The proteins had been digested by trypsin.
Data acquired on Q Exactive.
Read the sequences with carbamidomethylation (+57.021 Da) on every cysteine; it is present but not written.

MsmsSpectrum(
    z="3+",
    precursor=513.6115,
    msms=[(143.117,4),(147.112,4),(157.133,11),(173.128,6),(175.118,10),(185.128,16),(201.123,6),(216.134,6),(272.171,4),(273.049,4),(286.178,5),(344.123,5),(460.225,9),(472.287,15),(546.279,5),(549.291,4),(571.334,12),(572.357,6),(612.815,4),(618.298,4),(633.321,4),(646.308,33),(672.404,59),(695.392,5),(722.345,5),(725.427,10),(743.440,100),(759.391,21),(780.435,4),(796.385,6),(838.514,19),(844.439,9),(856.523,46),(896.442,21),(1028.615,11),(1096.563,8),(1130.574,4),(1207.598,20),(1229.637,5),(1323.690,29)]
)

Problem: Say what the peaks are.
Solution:
175.118 → y1+ +R
460.225 → y4+ +NNG
646.308 → y5+ +W
759.391 → y6+ +L
896.442 → y7+ +H
1096.563 → y9+ +SL
612.815 → y10++ +Q
1323.690 → y11+ +V
216.134 → b2+ +SK
780.435 → b7+
1207.598 → y10-NH3+

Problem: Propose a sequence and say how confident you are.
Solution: SKVQSLHLWNNGR
Reliability: firm, 99%
Also possible: n/a

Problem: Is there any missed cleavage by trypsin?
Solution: It contains 1, located after K2.

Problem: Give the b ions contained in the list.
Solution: b2 and b7.

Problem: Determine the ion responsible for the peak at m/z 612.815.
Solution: Ion: y10++. m/z: 612.815. Corresponds to the last 10 residues (QSLHLWNNGR), charge 2+.